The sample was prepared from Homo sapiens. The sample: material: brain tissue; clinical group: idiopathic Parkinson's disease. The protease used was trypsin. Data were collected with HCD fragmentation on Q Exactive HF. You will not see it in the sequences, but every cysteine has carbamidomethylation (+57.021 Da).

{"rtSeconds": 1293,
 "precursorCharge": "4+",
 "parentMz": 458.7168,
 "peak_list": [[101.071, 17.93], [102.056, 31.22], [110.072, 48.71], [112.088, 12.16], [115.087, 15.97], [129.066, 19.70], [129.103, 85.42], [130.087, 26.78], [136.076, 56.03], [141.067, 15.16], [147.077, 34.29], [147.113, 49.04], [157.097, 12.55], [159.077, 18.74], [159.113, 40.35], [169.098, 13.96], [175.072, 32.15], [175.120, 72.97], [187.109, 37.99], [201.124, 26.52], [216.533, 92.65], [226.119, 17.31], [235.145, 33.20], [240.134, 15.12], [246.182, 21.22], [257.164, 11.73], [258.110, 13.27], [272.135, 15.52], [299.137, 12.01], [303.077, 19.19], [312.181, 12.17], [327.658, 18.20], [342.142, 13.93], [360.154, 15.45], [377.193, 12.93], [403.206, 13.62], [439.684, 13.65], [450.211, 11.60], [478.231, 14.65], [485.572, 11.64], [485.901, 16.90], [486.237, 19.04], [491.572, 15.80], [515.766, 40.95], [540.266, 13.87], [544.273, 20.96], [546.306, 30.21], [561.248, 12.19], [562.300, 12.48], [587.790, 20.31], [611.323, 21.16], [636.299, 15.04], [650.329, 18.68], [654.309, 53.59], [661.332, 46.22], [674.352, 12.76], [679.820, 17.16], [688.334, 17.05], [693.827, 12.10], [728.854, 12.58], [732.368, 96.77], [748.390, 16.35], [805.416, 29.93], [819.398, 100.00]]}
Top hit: SSGGAPSNSGPQGHGEIHR
Assignment confidence: 99%
PTMs: none; Precursor mass error: +1.3 ppm; Matched intensity: 32%; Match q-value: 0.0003; Species: Homo sapiens; Observed mass: 1830.838 Da; Peptide ends: one end was not made by the enzyme
Ion assignments: imm Q at 101.071, imm E at 102.056, imm H at 110.072, imm R-NH3 at 112.088, a2 at 147.077, b2 at 175.072, y1 at 175.120, GAP internal at 226.119, PSN internal at 299.137, y2 at 312.181, b5-H2O at 342.142, b5 at 360.154, y7++ at 403.206, y14+++ at 491.572, y9++ at 515.766, y10++ at 544.273, y11++ at 587.790, y5 at 611.323, y12-NH3++ at 636.299, y13-NH3++ at 679.820, y13++ at 688.334, y6 at 748.390, y7 at 805.416